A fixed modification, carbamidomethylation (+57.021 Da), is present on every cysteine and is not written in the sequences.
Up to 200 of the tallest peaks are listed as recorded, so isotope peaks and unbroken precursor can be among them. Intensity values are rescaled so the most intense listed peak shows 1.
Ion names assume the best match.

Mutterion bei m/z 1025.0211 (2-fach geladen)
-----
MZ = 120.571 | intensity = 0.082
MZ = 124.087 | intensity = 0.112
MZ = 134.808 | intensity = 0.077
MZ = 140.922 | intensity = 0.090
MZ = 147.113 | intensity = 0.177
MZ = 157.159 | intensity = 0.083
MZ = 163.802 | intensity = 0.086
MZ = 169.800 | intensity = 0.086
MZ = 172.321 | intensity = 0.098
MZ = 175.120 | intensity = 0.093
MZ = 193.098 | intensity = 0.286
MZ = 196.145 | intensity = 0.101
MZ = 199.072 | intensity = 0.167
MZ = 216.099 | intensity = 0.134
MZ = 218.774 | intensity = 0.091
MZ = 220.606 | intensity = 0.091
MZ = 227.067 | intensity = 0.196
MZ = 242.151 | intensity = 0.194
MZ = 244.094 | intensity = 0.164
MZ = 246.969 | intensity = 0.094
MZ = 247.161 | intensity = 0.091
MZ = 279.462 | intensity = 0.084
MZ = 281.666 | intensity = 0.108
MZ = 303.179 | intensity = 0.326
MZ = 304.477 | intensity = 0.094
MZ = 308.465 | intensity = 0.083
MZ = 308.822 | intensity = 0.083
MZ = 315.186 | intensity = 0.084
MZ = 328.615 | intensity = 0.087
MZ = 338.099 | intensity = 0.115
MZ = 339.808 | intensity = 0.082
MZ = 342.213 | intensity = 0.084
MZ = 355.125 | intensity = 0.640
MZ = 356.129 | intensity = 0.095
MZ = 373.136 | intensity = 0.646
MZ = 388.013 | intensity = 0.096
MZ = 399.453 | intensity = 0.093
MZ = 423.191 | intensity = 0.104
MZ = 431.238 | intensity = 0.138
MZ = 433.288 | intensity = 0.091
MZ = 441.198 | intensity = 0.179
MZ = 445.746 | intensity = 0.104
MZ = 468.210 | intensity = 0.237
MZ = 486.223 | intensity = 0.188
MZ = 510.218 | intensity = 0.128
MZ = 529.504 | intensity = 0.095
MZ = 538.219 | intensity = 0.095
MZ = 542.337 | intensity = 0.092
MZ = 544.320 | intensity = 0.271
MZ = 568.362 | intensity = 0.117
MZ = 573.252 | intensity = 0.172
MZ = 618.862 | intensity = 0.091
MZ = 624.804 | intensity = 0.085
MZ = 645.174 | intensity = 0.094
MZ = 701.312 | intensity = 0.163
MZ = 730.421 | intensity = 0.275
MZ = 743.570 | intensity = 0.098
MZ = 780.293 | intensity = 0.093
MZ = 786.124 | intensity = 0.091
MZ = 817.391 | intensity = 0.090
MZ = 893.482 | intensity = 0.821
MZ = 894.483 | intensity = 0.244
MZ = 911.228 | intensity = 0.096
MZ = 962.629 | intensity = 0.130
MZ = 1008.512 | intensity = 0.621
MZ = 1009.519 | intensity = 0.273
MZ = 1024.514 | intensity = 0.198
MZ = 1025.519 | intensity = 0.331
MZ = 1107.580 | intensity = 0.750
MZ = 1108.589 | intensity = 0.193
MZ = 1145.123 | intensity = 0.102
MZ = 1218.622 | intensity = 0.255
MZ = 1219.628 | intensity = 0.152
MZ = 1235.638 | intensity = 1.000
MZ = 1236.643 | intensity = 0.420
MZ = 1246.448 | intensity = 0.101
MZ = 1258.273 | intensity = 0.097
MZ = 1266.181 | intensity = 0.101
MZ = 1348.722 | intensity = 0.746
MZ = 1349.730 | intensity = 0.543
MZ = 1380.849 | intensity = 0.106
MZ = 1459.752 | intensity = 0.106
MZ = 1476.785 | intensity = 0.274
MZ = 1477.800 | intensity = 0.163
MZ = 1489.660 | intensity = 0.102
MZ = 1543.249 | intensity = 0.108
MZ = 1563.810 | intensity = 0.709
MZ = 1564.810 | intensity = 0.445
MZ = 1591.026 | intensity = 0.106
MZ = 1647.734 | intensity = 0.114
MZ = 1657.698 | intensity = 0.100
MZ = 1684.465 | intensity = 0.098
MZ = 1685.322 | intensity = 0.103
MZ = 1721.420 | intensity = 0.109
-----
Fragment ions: 175.120 is y1, 303.179 is y2, 431.238 is y3, 544.320 is y4, 730.421 is y6, 893.482 is y7, 1008.512 is y8, 1107.580 is y9, 1235.638 is y10, 1348.722 is y11, 1476.785 is y12, 1563.810 is y13, 373.136 is b3, 486.223 is b4, 573.252 is b5, 701.312 is b6, 1218.622 is y10-NH3, 1459.752 is y12-NH3, 227.067 is b2-H2O, 355.125 is b3-H2O, 468.210 is b4-H2O, 216.099 is internal SQ, 242.151 is internal QL, 244.094 is internal DQ, 356.129 is b3-H2O M+1, 894.483 is y7 M+1, 1009.519 is y8 M+1, 1108.589 is y9 M+1, 1219.628 is y10-NH3 M+1, 1236.643 is y10 M+1, 1349.730 is y11 M+1, 1477.800 is y12 M+1, 1564.810 is y13 M+1
ID: EDQLSQLQVDYSVLQQR 99%
Modified residues: none
Precursor error: +5.0 ppm
Measured neutral mass: 2048.028 Da

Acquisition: Species: Homo sapiens. Conditions of this sample: clinical group: histologically normal; time: adult; material: heart; extract: basic reversed-phase peptide fractionation; method: basic reversed-phase fractionation, LTQ Orbitrap Elite; fraction: 09. Proteolytic enzyme: trypsin. Precursors were fragmented using HCD.